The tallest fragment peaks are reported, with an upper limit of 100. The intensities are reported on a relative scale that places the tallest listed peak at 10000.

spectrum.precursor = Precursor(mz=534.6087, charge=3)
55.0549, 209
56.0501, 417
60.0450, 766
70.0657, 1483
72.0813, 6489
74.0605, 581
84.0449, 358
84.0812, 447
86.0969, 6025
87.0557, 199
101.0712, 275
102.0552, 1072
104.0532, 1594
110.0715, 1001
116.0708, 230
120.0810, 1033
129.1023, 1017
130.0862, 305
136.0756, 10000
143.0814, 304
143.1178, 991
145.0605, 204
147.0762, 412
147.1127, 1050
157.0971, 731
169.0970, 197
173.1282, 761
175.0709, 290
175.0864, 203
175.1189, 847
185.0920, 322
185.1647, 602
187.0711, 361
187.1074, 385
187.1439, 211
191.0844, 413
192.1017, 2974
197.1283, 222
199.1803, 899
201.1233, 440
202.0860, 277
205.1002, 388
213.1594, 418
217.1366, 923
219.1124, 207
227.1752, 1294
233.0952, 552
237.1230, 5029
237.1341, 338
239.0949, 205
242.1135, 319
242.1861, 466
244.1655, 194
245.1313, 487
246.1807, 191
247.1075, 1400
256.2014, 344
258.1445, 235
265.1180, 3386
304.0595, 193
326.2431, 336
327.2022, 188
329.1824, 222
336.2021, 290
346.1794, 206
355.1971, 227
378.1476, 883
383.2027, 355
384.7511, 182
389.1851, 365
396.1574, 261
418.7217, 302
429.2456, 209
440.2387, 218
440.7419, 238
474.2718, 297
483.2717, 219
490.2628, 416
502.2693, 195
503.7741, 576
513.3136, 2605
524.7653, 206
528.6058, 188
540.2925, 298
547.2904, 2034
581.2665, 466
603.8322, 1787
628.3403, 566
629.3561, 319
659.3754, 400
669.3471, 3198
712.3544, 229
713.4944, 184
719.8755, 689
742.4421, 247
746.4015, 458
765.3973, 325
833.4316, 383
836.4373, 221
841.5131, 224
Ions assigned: 60.0450 = S immonium, 70.0657 = P immonium, 74.0605 = T immonium, 84.0449 = Q-NH3 immonium, 86.0969 = L/I immonium, 101.0712 = Q immonium, 104.0532 = M immonium, 110.0715 = H immonium, 136.0756 = Y immonium, 145.0605 = int SG, 173.1282 = int LS-CO, 175.1189 = y1, 201.1233 = int LS, 205.1002 = int TM-CO, 217.1366 = int ML-CO, 233.0952 = int TM, 237.1230 = a2, 245.1313 = int ML, 247.1075 = b2-H2O, 258.1445 = int LSG, 265.1180 = b2, 329.1824 = int SGIA, 346.1794 = int TML, 378.1476 = b3-H2O, 383.2027 = y6^2, 389.1851 = int MLSG, 396.1574 = b3, 418.7217 = y7^2, 503.7741 = y9^2, 513.3136 = y4, 528.6058 = precursor-H2O^3, 547.2904 = y10^2, 603.8322 = y11^2, 628.3403 = y5, 669.3471 = y12^2, 719.8755 = y13^2, 765.3973 = y6, 836.4373 = y7
Candidate peptides:
- YTMLSGIAHDPIQR	secure
Modifications: none
Theoretical neutral mass: 1600.8032 Da
Mass error: +0.7 ppm
Explained intensity: 61%
Bond coverage: 10 of 13
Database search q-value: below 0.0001
From protein: Alpha-aminoadipate reductase (CNAG_03588, J9VYK4)
Measured neutral mass: 1600.804 Da
Order taken from the database: G6-I7, P11-Q13

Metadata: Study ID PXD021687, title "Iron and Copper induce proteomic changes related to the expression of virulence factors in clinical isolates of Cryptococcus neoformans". Species of origin: Cryptococcus neoformans VNI. Recorded for this sample: strain: clinical isolate 2807 (VNI); material: cytoplasmic protein extract of yeast cells; medium: minimal medium. The digest was prepared with trypsin. Spectrometer: Q Exactive HF.